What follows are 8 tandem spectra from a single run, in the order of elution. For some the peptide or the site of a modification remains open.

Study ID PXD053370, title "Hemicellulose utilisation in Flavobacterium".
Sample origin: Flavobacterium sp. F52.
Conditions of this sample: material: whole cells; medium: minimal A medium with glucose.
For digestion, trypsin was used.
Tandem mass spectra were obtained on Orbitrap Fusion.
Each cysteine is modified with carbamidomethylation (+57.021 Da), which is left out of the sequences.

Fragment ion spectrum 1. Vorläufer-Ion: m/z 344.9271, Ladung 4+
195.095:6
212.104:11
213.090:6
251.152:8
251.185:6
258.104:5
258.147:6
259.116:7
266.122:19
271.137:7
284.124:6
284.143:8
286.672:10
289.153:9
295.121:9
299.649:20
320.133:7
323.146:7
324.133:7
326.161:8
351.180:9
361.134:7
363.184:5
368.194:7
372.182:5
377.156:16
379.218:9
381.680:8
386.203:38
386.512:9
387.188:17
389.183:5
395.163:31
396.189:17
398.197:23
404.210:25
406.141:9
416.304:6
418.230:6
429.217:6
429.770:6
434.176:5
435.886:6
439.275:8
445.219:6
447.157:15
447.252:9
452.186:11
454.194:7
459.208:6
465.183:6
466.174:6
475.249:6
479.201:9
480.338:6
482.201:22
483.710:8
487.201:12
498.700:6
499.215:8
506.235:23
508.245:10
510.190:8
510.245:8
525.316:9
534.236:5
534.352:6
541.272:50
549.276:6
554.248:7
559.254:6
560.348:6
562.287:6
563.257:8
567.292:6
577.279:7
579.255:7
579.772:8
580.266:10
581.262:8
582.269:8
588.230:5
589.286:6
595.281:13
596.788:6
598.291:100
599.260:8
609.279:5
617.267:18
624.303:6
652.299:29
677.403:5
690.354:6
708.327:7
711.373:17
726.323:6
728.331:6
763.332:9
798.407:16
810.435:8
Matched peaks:
404.21	y3
541.27	y4
271.14	y4(2+)
598.29	y5
299.65	y5(2+)
711.37	y6
798.41	y7
596.79	y10(2+)
398.20	y10(3+)
435.89	y11(3+)
258.15	y2-18
386.20	y3-18
387.19	y3-17
581.26	y5-17
323.15	GHQ internal
377.16	HQE-18 internal
395.16	HQE internal
452.19	GHQE internal
508.25	IHQE internal
Rank 1: AIHQESIGHQEK
Est. probability: 99%
Explained intensity: 38%; Bond coverage: 7 of 11; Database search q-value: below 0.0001

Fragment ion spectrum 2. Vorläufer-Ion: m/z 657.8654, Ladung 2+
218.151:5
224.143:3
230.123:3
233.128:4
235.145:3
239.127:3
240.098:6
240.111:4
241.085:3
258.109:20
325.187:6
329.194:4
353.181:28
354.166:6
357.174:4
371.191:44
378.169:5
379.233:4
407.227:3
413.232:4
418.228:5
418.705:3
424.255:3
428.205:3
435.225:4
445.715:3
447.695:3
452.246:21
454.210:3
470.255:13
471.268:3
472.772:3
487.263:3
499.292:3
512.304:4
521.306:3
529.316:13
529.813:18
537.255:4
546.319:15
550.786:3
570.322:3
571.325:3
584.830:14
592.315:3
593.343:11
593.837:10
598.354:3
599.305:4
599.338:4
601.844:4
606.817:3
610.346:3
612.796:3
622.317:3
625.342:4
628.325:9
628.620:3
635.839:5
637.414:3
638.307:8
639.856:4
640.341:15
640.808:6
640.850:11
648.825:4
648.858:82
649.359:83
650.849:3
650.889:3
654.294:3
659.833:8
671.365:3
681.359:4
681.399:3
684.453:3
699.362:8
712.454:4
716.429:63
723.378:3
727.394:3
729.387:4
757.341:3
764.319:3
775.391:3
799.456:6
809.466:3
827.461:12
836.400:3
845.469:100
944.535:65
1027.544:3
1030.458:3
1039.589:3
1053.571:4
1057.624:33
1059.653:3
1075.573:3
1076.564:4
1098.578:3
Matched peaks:
218.15	y2
418.23	y4
546.32	y5
716.43	y7
845.47	y8
944.54	y9
472.77	y9(2+)
1057.62	y10
529.32	y10(2+)
593.34	y11(2+)
258.11	b2
371.19	b3
470.26	b4
599.31	b5
827.46	y8-18
584.83	y11-17(2+)
240.10	b2-18
241.09	b2-17
353.18	b3-18
354.17	b3-17
452.25	b4-18
638.31	b6-18
648.86	prec-18(2+)
649.36	prec-17(2+)
Rank 1: EQLVEGLKAEAK
Est. probability: 99%
Explained intensity: 68%; Bond coverage: 8 of 11; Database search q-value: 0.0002; Protein match: Ribonuclease Y (rny, A0A444VW74); Position in protein: 156-167

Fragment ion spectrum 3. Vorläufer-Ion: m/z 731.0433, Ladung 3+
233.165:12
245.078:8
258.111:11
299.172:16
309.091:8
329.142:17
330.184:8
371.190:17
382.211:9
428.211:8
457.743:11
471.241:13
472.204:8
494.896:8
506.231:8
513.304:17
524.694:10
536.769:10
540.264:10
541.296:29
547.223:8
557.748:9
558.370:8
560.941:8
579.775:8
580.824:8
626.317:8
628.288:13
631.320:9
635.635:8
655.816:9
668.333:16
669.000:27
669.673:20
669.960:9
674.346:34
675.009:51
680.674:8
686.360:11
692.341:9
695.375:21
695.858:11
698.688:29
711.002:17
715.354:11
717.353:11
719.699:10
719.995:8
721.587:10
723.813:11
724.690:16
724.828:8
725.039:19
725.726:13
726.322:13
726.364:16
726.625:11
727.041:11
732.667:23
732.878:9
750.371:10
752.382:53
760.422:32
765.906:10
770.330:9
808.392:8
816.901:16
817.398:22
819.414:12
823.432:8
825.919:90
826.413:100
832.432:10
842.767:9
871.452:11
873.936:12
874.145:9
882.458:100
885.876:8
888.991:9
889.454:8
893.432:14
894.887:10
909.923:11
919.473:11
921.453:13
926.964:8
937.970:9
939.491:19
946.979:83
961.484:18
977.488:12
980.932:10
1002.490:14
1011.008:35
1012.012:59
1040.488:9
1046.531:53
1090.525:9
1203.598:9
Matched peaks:
558.37	y5
760.42	y7
889.45	y8
1090.53	y10
1203.60	y11
752.38	y14(2+)
825.92	y15(2+)
882.46	y16(2+)
946.98	y17(2+)
1011.01	y18(2+)
674.35	y18(3+)
1046.53	y19(2+)
299.17	b3
428.21	b4
541.30	b5
817.40	b15(2+)
871.45	y8-18
536.77	y10-18(2+)
686.36	y13-17(2+)
816.90	y15-18(2+)
873.94	y16-17(2+)
937.97	y17-18(2+)
1002.49	y18-17(2+)
808.39	b15-18(2+)
513.30	a5
725.04	prec-18(3+)
329.14	AQE internal
371.19	QEL internal
Rank 1: VAQELFDGKLNSESDVLQAK
Est. probability: 99%
Explained intensity: 43%; Bond coverage: 11 of 19; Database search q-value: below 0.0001

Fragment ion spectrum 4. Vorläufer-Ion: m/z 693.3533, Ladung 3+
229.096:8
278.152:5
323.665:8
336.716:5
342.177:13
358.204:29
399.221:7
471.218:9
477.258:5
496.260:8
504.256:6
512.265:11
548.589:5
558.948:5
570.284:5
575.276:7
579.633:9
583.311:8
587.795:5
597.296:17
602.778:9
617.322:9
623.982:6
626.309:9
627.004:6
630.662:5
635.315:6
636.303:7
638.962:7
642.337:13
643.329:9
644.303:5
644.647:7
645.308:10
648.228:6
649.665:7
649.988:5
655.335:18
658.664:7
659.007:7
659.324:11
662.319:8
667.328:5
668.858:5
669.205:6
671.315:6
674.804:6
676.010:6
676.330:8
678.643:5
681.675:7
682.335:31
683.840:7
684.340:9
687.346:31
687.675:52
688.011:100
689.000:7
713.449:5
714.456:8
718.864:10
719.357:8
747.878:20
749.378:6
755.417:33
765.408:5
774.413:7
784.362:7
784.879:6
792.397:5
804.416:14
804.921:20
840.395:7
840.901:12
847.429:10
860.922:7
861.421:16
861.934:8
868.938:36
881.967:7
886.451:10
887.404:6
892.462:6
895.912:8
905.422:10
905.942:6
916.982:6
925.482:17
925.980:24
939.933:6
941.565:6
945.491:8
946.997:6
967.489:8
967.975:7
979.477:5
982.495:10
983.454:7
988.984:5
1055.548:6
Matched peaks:
358.20	y4
642.34	y6
755.42	y7
886.45	y8
512.27	y9(2+)
626.31	y11(2+)
683.84	y12(2+)
747.88	y13(2+)
804.42	y14(2+)
868.94	y15(2+)
579.63	y15(3+)
925.48	y16(2+)
982.50	y17(2+)
655.34	y17(3+)
229.10	b2
342.18	b3
471.22	b4
1055.55	b9
662.32	b11(2+)
718.86	b12(2+)
792.40	b13(2+)
860.92	b14(2+)
617.32	y11-18(2+)
916.98	y16-17(2+)
587.80	b10-18(2+)
687.35	prec-18(3+)
687.68	prec-17(3+)
684.34	y12(2+) isotope
688.01	prec-17(3+) isotope
804.92	y14(2+) isotope
925.98	y16(2+) isotope
Rank 1: NNLEIKDIDHMIFHPGGK
Est. probability: 99%
Explained intensity: 52%; Bond coverage: 13 of 17; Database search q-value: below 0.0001

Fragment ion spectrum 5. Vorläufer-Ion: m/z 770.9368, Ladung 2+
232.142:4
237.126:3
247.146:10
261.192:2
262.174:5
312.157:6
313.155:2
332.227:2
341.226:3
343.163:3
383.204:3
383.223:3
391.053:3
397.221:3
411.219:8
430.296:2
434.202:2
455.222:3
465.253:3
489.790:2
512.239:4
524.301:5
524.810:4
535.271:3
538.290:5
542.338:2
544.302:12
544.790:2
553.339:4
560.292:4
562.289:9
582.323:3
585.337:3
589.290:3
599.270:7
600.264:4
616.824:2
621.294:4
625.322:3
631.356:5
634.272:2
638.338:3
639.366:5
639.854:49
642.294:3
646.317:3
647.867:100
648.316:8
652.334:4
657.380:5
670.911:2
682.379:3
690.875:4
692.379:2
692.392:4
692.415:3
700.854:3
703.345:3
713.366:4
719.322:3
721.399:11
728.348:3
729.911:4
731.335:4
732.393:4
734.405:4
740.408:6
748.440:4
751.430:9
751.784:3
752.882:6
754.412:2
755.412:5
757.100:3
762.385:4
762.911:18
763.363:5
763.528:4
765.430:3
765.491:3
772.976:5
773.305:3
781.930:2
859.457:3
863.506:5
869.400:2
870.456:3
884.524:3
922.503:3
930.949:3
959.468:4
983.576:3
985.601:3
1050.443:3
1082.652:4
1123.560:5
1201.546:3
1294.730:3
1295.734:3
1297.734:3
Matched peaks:
332.23	y3
544.30	y5
657.38	y6
884.52	y8
983.58	y9
1082.65	y10
1294.73	y12
647.87	y12(2+)
721.40	y13(2+)
247.15	b2
754.41	y7-17
639.37	y12-17(2+)
411.22	PDVV internal
1295.73	y12 isotope
Rank 1: VFPDVVINLPDGKK
Est. probability: 99%
Explained intensity: 32%; Bond coverage: 8 of 13; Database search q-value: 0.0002

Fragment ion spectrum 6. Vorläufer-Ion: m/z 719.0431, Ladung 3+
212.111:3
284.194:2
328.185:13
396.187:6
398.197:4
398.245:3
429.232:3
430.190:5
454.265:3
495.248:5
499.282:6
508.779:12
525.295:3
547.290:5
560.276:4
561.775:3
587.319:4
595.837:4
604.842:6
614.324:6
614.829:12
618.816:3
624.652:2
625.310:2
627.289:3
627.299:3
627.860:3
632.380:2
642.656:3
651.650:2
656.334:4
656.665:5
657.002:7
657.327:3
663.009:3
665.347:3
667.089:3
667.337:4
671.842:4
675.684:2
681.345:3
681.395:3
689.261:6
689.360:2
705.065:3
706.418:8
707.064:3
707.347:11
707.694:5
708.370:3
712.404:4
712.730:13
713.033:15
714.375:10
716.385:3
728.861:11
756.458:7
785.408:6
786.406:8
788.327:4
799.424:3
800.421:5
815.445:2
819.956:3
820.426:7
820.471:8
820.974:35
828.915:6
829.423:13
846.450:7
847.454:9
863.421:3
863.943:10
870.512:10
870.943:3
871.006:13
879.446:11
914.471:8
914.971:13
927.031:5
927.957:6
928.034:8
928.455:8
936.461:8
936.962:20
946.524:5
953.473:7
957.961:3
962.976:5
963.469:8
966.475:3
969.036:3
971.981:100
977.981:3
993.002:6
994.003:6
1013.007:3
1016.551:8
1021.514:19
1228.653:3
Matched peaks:
627.86	y10(2+)
799.42	y13(2+)
863.94	y14(2+)
914.47	y15(2+)
971.98	y16(2+)
1021.51	y17(2+)
681.35	y17(3+)
328.19	b3
429.23	b4
962.98	y16-18(2+)
963.47	y16-17(2+)
1013.01	y17-17(2+)
713.03	prec-18(3+)
914.97	y15(2+) isotope
Rank 1: IVDTEDEVVDVLDKFYKK
Est. probability: 90%
Explained intensity: 29%; Bond coverage: 6 of 17; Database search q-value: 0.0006

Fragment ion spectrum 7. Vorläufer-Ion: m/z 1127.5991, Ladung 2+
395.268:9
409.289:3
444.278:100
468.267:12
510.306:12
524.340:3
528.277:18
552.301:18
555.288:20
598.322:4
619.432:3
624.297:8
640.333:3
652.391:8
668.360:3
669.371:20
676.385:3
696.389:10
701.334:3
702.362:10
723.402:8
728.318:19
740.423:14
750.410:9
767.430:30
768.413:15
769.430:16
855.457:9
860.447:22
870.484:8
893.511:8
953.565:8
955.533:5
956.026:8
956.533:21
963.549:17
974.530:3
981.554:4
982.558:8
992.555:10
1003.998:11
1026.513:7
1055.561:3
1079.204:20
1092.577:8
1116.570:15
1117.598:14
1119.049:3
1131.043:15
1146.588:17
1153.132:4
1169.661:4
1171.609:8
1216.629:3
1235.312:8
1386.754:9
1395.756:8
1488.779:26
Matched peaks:
444.28	y4
860.45	y8
1216.63	y12
1386.75	y14
955.53	y19(2+)
555.29	b6
668.36	b7
767.43	b8
981.55	b10
982.56	y20-17(2+)
963.55	b10-18
953.57	a10
524.34	PIIVT internal
Rank 1: ASDAPIIVTIGAGDLGEMVPSIK
Est. probability: 45%
Other candidates: ASDAPIIVTIGAGDIGEMVPSIK - 45%
The sequence fits with Ile and with Leu.

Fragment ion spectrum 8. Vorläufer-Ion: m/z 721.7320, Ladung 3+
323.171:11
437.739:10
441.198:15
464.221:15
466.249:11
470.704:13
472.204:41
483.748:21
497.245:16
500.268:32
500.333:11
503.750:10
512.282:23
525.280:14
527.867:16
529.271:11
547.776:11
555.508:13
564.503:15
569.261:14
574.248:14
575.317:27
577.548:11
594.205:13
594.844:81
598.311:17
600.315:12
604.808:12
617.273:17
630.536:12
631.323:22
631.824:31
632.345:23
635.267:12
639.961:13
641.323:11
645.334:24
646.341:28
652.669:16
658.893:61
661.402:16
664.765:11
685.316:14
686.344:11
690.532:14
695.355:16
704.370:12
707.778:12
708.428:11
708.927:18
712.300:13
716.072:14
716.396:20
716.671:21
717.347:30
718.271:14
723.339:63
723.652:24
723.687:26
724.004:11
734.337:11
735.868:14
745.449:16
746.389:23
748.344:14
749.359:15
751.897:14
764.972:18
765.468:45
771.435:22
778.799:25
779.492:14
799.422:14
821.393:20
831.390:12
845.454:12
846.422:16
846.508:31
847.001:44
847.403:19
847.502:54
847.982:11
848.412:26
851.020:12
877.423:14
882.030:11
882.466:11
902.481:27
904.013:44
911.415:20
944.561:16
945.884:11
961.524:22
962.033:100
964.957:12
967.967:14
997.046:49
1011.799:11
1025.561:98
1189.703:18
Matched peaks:
944.56	y8
594.84	y10(2+)
658.89	y11(2+)
708.43	y12(2+)
764.97	y13(2+)
846.51	y14(2+)
904.01	y15(2+)
961.52	y16(2+)
997.05	y17(2+)
1025.56	y18(2+)
472.20	b5
635.27	b6
748.34	b7
847.40	b8
645.33	b12-17(2+)
716.07	prec-17(3+)
708.93	y12(2+) isotope
Rank 1: LGADDYLVKPFSIEELLLK
Est. probability: 50%
Other candidates: LGADDYLVKPFSIEELILK - 50%
The sequence fits with Ile and with Leu.